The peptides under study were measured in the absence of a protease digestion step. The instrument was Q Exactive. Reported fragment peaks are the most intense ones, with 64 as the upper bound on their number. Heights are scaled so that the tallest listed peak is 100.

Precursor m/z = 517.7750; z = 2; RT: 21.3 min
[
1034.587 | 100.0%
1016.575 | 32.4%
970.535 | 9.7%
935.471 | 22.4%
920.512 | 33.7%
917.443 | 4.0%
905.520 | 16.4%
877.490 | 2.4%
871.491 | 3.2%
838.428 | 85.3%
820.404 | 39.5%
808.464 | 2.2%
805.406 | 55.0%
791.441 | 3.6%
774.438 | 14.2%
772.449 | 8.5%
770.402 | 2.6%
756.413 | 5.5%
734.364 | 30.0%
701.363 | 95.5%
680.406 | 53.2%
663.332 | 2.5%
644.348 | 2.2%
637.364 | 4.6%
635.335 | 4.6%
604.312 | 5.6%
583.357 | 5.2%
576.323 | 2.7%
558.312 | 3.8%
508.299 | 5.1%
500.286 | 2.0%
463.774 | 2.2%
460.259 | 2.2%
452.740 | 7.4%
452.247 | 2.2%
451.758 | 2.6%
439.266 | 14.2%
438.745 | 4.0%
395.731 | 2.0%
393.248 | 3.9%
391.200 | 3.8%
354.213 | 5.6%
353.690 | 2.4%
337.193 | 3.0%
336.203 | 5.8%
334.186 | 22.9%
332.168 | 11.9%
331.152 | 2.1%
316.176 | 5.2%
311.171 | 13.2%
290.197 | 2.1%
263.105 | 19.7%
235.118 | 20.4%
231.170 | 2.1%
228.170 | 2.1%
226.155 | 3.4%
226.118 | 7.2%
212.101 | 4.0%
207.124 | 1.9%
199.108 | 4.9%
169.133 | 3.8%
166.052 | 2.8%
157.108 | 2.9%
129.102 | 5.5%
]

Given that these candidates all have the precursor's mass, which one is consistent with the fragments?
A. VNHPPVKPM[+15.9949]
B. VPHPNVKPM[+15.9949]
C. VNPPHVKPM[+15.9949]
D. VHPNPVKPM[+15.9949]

B, that is, VPHPNVKPM[+15.9949].

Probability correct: 0.99
Fragment annotation: y1 (166.052), a2 (169.133), y2-64 (199.108), y2 (263.105), int. PNV (311.171), b3-18 (316.176), int. PHP (332.168), b3 (334.186), y3 (391.200), int. PNVK (439.266), y5 (604.312), y6-64 (637.364), b6 (644.348), y6 (701.363), b7 (772.449), y7 (838.428), y8 (935.471)